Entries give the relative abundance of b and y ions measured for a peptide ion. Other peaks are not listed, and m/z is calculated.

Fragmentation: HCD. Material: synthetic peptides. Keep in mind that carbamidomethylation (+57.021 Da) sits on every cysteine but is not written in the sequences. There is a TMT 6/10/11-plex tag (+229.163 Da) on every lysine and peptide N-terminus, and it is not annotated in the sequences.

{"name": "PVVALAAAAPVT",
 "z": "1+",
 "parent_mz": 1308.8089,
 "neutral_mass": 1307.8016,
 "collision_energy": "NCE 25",
 "peakList": [[316.1867, 10, "y3"], [426.2914, 20, "b2"], [525.3598, 60, "b3"], [596.3969, 70, "b4"], [709.4810, 140, "b5"], [780.5181, 220, "b6"], [851.5552, 270, "b7"], [922.5923, 500, "b8"], [993.6295, 1000, "b9"], [1189.7506, 50, "b11"]]}

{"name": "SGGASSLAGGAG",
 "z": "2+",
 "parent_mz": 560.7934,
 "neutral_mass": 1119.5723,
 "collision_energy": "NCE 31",
 "peakList": [[147.0764, 474, "y2"], [204.0979, 303, "y3"], [261.1194, 290, "y4"], [332.1565, 132, "y5"], [431.2452, 408, "b3"], [445.2405, 145, "y6"], [502.2823, 355, "b4"], [589.3143, 224, "b5"], [676.3463, 1000, "b6"], [789.4304, 842, "b7"], [860.4675, 658, "b8"], [917.4890, 382, "b9"], [974.5104, 316, "b10"]]}

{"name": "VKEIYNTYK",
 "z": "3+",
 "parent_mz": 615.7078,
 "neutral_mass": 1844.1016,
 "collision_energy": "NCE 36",
 "peakList": [[329.2386, 132, "b1"], [343.7519, 79, "b2²⁺"], [376.2757, 395, "y1"], [408.2732, 1000, "b3²⁺"], [464.8152, 553, "b4²⁺"], [539.3391, 368, "y2"], [546.3469, 316, "b5²⁺"], [603.3683, 474, "b6²⁺"], [640.3867, 368, "y3"], [653.8922, 211, "b7²⁺"], [735.4238, 79, "b8²⁺"], [754.4297, 395, "y4"], [758.9424, 184, "y8²⁺"], [815.5391, 79, "b3"], [917.4930, 421, "y5"], [928.6232, 79, "b4"], [1030.5770, 105, "y6"], [1091.6865, 53, "b5"], [1159.6196, 79, "y7"], [1205.7294, 79, "b6"]]}

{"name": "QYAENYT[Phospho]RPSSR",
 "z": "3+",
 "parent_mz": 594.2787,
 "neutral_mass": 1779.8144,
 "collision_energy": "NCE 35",
 "peakList": [[175.1190, 400, "y1"], [223.6215, 60, "y4²⁺"], [262.1510, 50, "y2"], [301.6721, 650, "y5²⁺"], [349.1830, 40, "y3"], [358.2288, 360, "b1"], [446.2358, 1000, "y4"], [521.2921, 360, "b2"], [530.7322, 90, "y8²⁺"], [592.3292, 450, "b3"], [721.3718, 630, "b4"], [835.4147, 360, "b5"], [998.4781, 50, "b6"]]}

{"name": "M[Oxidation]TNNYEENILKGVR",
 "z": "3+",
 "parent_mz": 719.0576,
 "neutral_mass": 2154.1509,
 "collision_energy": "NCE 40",
 "peakList": [[175.1190, 986, "y1"], [331.2088, 384, "y3"], [377.2056, 110, "b1"], [401.2790, 137, "y5²⁺"], [457.8211, 123, "y6²⁺"], [478.2533, 68, "b2"], [514.8425, 507, "y7²⁺"], [579.3638, 479, "y8²⁺"], [643.8851, 123, "y9²⁺"], [688.4667, 288, "y4"], [706.3391, 288, "b4"], [725.4168, 247, "y10²⁺"], [782.4382, 137, "y11²⁺"], [801.5508, 466, "y5"], [839.4597, 1000, "y12²⁺"], [889.9836, 521, "y13²⁺"], [914.6348, 178, "y6"], [1028.6777, 370, "y7"], [1157.7203, 438, "y8"], [1286.7629, 411, "y9"], [1449.8263, 178, "y10"]]}

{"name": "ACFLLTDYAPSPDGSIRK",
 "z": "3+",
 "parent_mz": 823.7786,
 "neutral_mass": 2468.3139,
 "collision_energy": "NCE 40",
 "peakList": [[301.2073, 290, "b1"], [376.2757, 910, "y1"], [395.2608, 960, "y5²⁺"], [452.7743, 90, "y6²⁺"], [461.2380, 440, "b2"], [501.3007, 120, "y7²⁺"], [593.3431, 390, "y9²⁺"], [608.3064, 880, "b3"], [628.8616, 100, "y10²⁺"], [710.3933, 170, "y11²⁺"], [721.3904, 1000, "b4"], [789.5144, 620, "y5"], [818.4306, 70, "y13²⁺"], [834.4745, 460, "b5"], [904.5413, 130, "y6"], [935.5222, 130, "b6"], [1001.5941, 180, "y7"], [1050.5492, 900, "b7"], [1088.6261, 100, "y8"], [1185.6790, 580, "y9"], [1213.6124, 180, "b8"], [1256.7161, 130, "y10"], [1284.6495, 160, "b9"], [1419.7793, 70, "y11"], [1635.8540, 70, "y13"]]}

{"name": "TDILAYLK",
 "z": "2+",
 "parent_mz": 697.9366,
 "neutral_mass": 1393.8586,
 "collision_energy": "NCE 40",
 "peakList": [[331.2179, 110, "b1"], [376.2757, 350, "y1"], [446.2448, 1000, "b2"], [489.3598, 230, "y2"], [559.3289, 380, "b3"], [652.4232, 230, "y3"], [672.4130, 410, "b4"], [723.4603, 240, "y4"], [743.4501, 430, "b5"], [836.5443, 130, "y5"], [906.5134, 200, "b6"], [949.6284, 90, "y6"], [1019.5975, 70, "b7"], [1064.6553, 50, "y7"]]}

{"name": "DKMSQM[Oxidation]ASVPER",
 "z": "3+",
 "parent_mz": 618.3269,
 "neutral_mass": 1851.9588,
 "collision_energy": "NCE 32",
 "peakList": [[175.1190, 1000, "y1"], [345.1971, 220, "b1"], [351.7312, 60, "b2²⁺"], [401.2143, 180, "y3"], [417.2514, 140, "b3²⁺"], [460.7674, 150, "b4²⁺"], [500.2827, 80, "y4"], [524.7967, 200, "b5²⁺"], [587.3148, 310, "y5"], [598.3144, 440, "b6²⁺"], [633.8329, 90, "b7²⁺"], [658.3519, 210, "y6"], [677.3490, 280, "b8²⁺"], [726.8832, 240, "b9²⁺"], [754.8918, 60, "y11²⁺"], [805.3873, 60, "y7"], [839.9308, 260, "b11²⁺"]]}

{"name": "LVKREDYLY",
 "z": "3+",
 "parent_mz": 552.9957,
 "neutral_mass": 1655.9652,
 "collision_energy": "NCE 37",
 "peakList": [[182.0812, 700, "y1"], [295.1652, 200, "y2"], [343.2543, 400, "b1"], [400.2939, 500, "b3²⁺"], [442.3227, 200, "b2"], [542.8658, 100, "b5²⁺"], [600.3793, 1000, "b6²⁺"], [657.8664, 100, "y8²⁺"], [681.9109, 300, "b7²⁺"]]}

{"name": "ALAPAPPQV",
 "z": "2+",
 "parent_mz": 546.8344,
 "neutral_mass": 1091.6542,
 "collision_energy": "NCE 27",
 "peakList": [[246.1448, 10, "y2"], [343.1976, 120, "y3"], [414.2914, 30, "b2"], [440.2504, 650, "y4"], [485.3285, 120, "b3"], [582.3813, 30, "b4"], [653.4184, 1000, "b5"], [750.4711, 30, "b6"]]}

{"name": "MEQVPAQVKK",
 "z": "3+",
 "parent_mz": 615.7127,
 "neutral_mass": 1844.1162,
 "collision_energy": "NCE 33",
 "peakList": [[361.2107, 150, "b1"], [367.2704, 50, "y2²⁺"], [376.2757, 260, "y1"], [416.8047, 90, "y3²⁺"], [480.8340, 130, "y4²⁺"], [490.2533, 200, "b2"], [564.8789, 1000, "y6²⁺"], [614.4131, 230, "y7²⁺"], [618.3119, 310, "b3"], [678.4424, 220, "y8²⁺"], [717.3802, 480, "b4"], [733.5336, 100, "y2"], [735.4312, 150, "b9²⁺"], [742.9637, 260, "y9²⁺"], [814.4330, 60, "b5"], [832.6021, 80, "y3"], [885.4702, 80, "b6"], [1128.7505, 140, "y6"]]}

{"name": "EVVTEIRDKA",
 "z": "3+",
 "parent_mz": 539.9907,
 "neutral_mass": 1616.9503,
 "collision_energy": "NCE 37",
 "peakList": [[359.2128, 200, "b1"], [416.2661, 1000, "y5²⁺"], [447.3128, 270, "y2"], [458.2812, 870, "b2"], [528.8162, 70, "b7²⁺"], [531.3113, 60, "y7²⁺"], [557.3496, 370, "b3"], [562.3398, 290, "y3"], [580.8455, 40, "y8²⁺"], [586.3297, 120, "b8²⁺"], [630.3797, 330, "y9²⁺"], [658.3973, 440, "b4"], [787.4399, 710, "b5"], [900.5240, 70, "b6"], [1061.6152, 60, "y7"]]}

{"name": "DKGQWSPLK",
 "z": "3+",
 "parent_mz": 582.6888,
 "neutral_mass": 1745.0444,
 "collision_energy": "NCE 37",
 "peakList": [[293.7099, 130, "y3²⁺"], [337.2259, 20, "y4²⁺"], [345.1971, 220, "b1"], [351.7312, 60, "b2²⁺"], [376.2757, 520, "y1"], [380.2419, 100, "b3²⁺"], [430.2656, 430, "y5²⁺"], [444.2712, 630, "b4²⁺"], [489.3598, 220, "y2"], [494.2949, 10, "y6²⁺"], [522.8056, 60, "y7²⁺"], [537.3109, 390, "b5²⁺"], [580.8268, 600, "b6²⁺"], [586.4125, 1000, "y3"], [629.3532, 50, "b7²⁺"], [673.4446, 460, "y4"], [685.8953, 110, "b8²⁺"], [701.4346, 260, "y8²⁺"], [859.5239, 200, "y5"], [887.5351, 150, "b4"], [987.5825, 30, "y6"], [1044.6040, 60, "y7"], [1073.6144, 60, "b5"], [1160.6465, 80, "b6"], [1370.7832, 10, "b8"]]}

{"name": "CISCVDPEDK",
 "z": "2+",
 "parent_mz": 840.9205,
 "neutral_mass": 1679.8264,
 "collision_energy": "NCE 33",
 "peakList": [[376.2757, 400, "y1"], [390.2009, 200, "b1"], [491.3027, 100, "y2"], [503.2849, 140, "b2"], [590.3170, 80, "b3"], [620.3453, 10, "y3"], [717.3980, 1000, "y4"], [750.3476, 90, "b4"], [849.4160, 90, "b5"], [931.4934, 20, "y6"], [964.4429, 720, "b6"], [1091.5240, 20, "y7"], [1178.5560, 70, "y8"], [1190.5383, 20, "b8"], [1291.6401, 30, "y9"], [1305.5653, 90, "b9"]]}